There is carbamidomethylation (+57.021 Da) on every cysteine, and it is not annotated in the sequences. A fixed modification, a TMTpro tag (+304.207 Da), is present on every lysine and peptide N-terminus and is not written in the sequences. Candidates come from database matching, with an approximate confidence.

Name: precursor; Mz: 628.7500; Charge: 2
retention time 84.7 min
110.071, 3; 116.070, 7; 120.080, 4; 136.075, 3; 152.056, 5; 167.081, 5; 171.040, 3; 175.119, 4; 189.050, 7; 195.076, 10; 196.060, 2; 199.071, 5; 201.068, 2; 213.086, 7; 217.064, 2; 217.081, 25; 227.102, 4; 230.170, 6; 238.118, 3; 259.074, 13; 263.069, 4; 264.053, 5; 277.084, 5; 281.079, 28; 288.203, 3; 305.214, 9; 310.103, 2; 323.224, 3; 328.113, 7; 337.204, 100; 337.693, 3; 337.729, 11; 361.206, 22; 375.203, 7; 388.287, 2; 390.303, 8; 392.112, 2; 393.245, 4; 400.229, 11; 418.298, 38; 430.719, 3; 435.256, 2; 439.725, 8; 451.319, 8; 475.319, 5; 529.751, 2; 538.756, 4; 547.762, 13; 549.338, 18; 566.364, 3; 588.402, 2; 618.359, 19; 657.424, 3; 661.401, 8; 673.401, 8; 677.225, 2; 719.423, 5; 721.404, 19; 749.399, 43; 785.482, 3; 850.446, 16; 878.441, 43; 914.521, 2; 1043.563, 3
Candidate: LMS[Phospho]MEM[Oxidation]D
Confidence: 99%
Modified residues: phosphorylation on S3 and oxidation on M6 | Formula: C41[13C]7H83N8[15N]2O20PS3 | Theoretical neutral mass: 1255.4860 Da | Precursor error: -0.5 ppm | Matched intensity: 37% | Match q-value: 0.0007 | Protein: Prostaglandin F2 receptor negative regulator (Ptgfrn, Q9WV91) | Protein positions: 873-879 | Protein's organism: Mus musculus | Precursor neutral mass: 1255.485 Da
Identified fragments: [(749.399, "b4-H3PO4+"), (878.441, "b5-H3PO4+"), (418.298, "b1+"), (281.079, "y2+"), (217.081, "y2-CH4SO+"), (618.359, "b3-H3PO4+"), (549.338, "b2+"), (305.214, "tag ion"), (390.303, "a1+"), (263.069, "y2-H2O+"), (392.112, "y3-H2O+")]

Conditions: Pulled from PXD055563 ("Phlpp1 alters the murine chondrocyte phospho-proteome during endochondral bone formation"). Sample species: Mus musculus. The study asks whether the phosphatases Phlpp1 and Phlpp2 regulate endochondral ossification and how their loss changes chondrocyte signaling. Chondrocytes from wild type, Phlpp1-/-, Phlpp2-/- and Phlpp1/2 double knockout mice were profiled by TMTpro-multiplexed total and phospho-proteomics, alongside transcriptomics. The sample: material: chondrocytes; extract: phosphopeptide enriched (Fe-NTA); fraction: 01. The protein sample was treated with trypsin for digestion. Instrument used: Orbitrap Fusion Lumos.